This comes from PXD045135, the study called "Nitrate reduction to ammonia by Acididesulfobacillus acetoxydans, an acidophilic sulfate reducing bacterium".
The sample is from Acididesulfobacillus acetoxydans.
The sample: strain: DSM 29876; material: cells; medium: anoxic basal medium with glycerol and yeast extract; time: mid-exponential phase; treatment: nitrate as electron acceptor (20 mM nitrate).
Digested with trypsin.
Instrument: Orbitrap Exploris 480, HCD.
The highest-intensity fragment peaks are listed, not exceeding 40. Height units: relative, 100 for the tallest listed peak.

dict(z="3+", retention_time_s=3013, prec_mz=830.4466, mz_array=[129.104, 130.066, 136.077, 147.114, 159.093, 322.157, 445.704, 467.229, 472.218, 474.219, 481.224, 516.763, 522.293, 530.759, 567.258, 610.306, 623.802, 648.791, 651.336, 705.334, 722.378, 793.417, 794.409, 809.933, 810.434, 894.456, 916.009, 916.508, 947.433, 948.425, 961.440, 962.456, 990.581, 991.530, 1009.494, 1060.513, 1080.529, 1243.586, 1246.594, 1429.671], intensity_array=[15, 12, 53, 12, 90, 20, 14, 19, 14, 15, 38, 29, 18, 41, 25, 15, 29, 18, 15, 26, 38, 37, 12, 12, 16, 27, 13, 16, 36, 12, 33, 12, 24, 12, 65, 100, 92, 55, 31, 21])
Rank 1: GEDPFILVLDGVEDPHNLGALLR (prob. 60%)
Assignments:
  1009.494 b19++
  990.581 y9
  916.508 y17++ M+1
  810.434 y15++ M+1
  916.009 y17++
  809.933 y15++
Likely interfering peptide: IPENPHDSAVWYADTAAEFEVK (3+, m/z 830.40): y1 147.114, y4 522.293, y5 651.336, y8 894.456, b9 961.440, b10 1060.513, y11 1243.586, b11 1246.594, y12 1429.671